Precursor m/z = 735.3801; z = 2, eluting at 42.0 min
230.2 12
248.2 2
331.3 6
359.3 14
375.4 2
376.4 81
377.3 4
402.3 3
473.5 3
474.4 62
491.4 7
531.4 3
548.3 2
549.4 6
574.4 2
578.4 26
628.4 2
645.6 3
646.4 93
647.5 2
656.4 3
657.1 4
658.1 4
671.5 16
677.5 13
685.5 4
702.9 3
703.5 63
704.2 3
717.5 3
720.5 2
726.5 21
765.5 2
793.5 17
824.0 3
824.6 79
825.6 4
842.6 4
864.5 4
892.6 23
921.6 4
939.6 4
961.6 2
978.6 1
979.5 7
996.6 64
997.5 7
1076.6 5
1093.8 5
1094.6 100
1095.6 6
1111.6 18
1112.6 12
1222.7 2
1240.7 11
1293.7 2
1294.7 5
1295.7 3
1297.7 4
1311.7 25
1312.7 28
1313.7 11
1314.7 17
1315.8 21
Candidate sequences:
#1 [TMT6plex]-EDGDFVSDK[TMT6plex], 99%
PTMs: a TMT 6/10/11-plex tag on the N-terminus and a TMT 6/10/11-plex tag on K9
Molecular formula: C58[13C]8H102N12[15N]2O23
Monoisotopic mass: 1468.7451 Da
Backbone bonds with an ion: 8 of 8
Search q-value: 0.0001
Protein: Zinc finger BED domain-containing protein 4 (ZBED4, O75132)
Taxon: Homo sapiens
Measured neutral mass: 1468.746 Da
Residues whose order the peaks leave open: none
Fragment ions:
331.3 → a1
359.3 → b1
376.4 → y1
377.3 → y1 M+1
474.4 → b2
491.4 → y2
531.4 → b3
578.4 → y3
628.4 → b4-H2O
646.4 → b4
647.5 → b4 M+1
677.5 → y4
726.5 → parent-H2O(2+)
793.5 → b5
824.6 → y5
825.6 → y5 M+1
864.5 → a6
892.6 → b6
921.6 → y6-H2O
939.6 → y6
961.6 → b7-H2O
978.6 → y7-H2O
979.5 → b7
996.6 → y7
997.5 → y7 M+1
1076.6 → b8-H2O
1093.8 → y8-H2O
1094.6 → b8
1095.6 → b8 M+1
1111.6 → y8
1112.6 → y8 M+1

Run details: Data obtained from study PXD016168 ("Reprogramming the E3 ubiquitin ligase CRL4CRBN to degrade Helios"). Sample from Homo sapiens. Experimental condition: run type: fraction series; strain: Jurkat; material: cells; health: T-cell acute lymphoblastic leukemia cell line; time: 4 hours; tmt channels: vehicle (DMSO) x3, ALV1 1 µM, ALV2 1 µM; fraction: 11. The digestion used trypsin. Spectra from Orbitrap Fusion Lumos, fragmentation method CID. Expect fragment mass errors of up to 0.5 m/z.